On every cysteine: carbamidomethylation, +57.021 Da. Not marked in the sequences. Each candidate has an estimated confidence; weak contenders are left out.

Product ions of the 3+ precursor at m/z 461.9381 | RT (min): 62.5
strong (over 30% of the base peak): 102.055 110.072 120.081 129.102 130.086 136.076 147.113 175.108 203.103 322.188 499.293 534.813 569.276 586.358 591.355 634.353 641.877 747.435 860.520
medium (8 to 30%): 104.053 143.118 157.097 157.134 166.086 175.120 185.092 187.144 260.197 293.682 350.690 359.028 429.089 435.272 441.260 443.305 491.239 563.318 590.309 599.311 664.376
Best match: TTLAHIIASNSKK, firm
Modified residues: none | Formula: C60H106N18O19 | Bonds covered: 9 of 12 | Organism: Homo sapiens | Observed mass: 1382.792 Da | Residues whose order the peaks leave open: S9-K12
Fragment assignments: 591.355 -> y11 2+; 129.102 -> y1-H2O; 175.108 -> a2; 130.086 -> y1-NH3; 747.435 -> y7; 634.353 -> y6; 641.877 -> y12 2+; 147.113 -> y1; 203.103 -> b2; 499.293 -> y9 2+; 534.813 -> y10 2+; 110.072 -> imm. H; 322.188 -> int LAH; 860.520 -> y8; 563.318 -> y5; 435.272 -> int LAHI; 185.092 -> b2-H2O

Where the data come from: The biological material was derived from Homo sapiens. Conditions of this sample: material: glioblastoma cell line cells. Peptide fragmentation: HCD.